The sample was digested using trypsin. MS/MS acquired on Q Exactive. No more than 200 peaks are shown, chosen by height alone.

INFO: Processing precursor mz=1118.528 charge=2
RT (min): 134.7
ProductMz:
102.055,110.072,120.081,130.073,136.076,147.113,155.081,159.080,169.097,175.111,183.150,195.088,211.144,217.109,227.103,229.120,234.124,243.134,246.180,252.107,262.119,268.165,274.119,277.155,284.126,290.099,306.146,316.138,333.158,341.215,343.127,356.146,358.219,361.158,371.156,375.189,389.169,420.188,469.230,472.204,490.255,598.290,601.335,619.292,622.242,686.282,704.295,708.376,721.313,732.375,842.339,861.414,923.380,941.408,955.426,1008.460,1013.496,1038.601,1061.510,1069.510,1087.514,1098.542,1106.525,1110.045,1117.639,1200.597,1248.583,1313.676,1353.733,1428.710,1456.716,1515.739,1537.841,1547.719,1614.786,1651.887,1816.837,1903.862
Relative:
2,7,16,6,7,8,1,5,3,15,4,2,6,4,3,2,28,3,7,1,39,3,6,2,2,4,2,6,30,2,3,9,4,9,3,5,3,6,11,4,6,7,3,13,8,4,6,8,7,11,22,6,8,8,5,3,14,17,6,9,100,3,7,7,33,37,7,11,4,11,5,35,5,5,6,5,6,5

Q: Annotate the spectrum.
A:
ion	m/z
y1	147.113
y2	246.180
y4	490.255
y5	619.292
y6	732.375
y7	861.414
y9	1087.514
y10	1200.597
y11	1313.676
y12	1428.710
y13	1515.739
y14	1614.786
y16	1816.837
y19(2+)	1061.510
b2	262.119
b3	333.158
b4	420.188
b6	622.242
b7	721.313
b9	923.380
y9-18	1069.510
b7-17	704.295
a2	234.124
internal LP-28	183.150
internal LP	211.144
internal PE	227.103
internal DI	229.120
internal EI	243.134
internal SSD	290.099
internal FAS	306.146
internal PEE	356.146
internal SSDV	389.169
internal LPEE	469.230
immonium E	102.055
immonium F	120.081

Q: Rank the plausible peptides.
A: NFASSDVSDILPEEIEEDVK
Estimated confidence: 99%